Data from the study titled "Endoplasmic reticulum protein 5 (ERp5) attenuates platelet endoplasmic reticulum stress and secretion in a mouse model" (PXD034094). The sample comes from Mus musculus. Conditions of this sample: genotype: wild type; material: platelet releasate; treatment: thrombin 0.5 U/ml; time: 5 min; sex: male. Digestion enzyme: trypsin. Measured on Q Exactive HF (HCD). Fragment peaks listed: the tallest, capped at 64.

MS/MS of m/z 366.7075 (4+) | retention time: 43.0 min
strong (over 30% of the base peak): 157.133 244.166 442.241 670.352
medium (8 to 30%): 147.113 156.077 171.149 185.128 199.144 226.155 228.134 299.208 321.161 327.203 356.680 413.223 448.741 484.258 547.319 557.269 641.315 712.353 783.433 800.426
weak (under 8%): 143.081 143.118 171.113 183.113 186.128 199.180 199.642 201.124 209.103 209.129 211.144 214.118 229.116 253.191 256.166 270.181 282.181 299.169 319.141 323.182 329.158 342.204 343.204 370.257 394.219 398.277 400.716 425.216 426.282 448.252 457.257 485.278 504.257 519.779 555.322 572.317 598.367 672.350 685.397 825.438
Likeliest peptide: VVAGVAAALAHK[Carbamidomethyl]YH (prob. 75%); or VVAGVAAALAH[Carbamidomethyl]KYH (prob. 10%)
Measured neutral mass: 1462.801 Da
Fragment ions (best match): 327.203: b4+, 448.741: y7++, 156.077: y1+, 171.149: a2+, 712.353: y5+, 228.134: VAG internal, 484.258: y8++, 356.680: y5++, 413.223: y6++, 641.315: y4+, 199.144: b2+, 299.208: a4+, 321.161: y4++, 504.257: y3+, 256.166: AAL internal, 519.779: y9++, 214.118: AAA internal, 319.141: y2+, 825.438: y6+, 270.181: b3+, 394.219: AHK[Carbamidomethyl] internal, 299.169: AGVA internal